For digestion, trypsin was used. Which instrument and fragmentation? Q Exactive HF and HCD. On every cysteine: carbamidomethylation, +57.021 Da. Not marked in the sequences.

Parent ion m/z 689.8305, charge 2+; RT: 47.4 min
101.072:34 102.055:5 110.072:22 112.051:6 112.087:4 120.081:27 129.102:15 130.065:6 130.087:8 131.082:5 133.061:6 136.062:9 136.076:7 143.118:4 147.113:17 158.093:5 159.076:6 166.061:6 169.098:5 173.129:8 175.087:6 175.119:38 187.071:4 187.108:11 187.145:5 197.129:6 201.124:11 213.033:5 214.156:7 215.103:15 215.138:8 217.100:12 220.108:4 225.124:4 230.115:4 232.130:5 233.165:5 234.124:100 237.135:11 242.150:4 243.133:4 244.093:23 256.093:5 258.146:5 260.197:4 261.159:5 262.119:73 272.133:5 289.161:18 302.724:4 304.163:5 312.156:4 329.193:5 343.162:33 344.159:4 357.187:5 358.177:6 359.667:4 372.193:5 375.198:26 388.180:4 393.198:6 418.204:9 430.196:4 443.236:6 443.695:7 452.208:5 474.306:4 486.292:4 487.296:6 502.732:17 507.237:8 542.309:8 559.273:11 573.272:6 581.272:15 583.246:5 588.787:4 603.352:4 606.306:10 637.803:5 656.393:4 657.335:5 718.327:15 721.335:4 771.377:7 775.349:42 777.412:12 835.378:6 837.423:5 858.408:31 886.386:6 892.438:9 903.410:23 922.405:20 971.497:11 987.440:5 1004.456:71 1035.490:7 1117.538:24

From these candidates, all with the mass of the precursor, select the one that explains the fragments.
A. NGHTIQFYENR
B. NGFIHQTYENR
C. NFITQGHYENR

Answer: C

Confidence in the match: 99%
Fragment assignments:
234.12	a2
262.12	b2
1004.46	y8
775.35	y6
175.12	y1
101.07	Imm-Q
120.08	Imm-F
1117.54	y9
244.09	internal EN
903.41	y7
110.07	Imm-H
289.16	y2
502.73	y8++
718.33	y5
581.27	y4
559.27	y9++
418.20	y3
215.14	internal IT
443.70	y7-NH3++
136.08	Imm-Y
886.39	y7-NH3
197.13	internal IT-H2O
358.18	b3-NH3
187.15	internal IT-CO
452.21	y7++
102.06	Imm-E
158.09	y1-NH3
261.16	internal FI
272.13	y2-NH3
233.17	internal FI-CO
230.12	internal TQ
388.18	y6++
112.09	Imm-R-NH3
359.67	y5++